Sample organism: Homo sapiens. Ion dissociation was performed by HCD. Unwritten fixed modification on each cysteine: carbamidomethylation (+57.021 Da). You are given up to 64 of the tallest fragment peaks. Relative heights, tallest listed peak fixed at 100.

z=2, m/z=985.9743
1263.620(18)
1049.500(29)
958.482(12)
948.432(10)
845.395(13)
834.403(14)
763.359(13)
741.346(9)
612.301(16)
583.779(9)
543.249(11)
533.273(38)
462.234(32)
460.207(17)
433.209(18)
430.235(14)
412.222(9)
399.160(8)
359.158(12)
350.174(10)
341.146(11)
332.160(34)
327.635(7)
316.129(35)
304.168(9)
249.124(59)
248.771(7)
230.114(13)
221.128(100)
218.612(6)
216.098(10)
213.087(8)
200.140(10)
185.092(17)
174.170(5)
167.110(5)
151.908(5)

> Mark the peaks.
internal AK (200.140); internal TN (216.098); a2 (221.128); internal TQ (230.114); b2 (249.124); y2-H2O (316.129); b3-H2O (332.160); internal TQE-H2O (341.146); b3 (350.174); internal TQE (359.158); b4-H2O (433.209); internal TTQE (460.207); y3 (462.234); y4 (533.273); y6 (763.359); y7 (834.403); y8 (948.432); y9 (1049.500); y11 (1263.620)

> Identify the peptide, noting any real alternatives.
  TFTTQETITNAETAKEW, probability 99%

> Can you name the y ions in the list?
y3, y4, y6, y7, y8, y9 and y11.

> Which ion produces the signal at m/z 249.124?
You are looking at b2 at m/z 249.124, which corresponds to the first 2 residues (TF), charge 1+.

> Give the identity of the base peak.
Peak at m/z 221.128, assigned a2: the first 2 residues (TF), charge 1+, minus CO.

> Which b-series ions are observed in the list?
b2 and b3.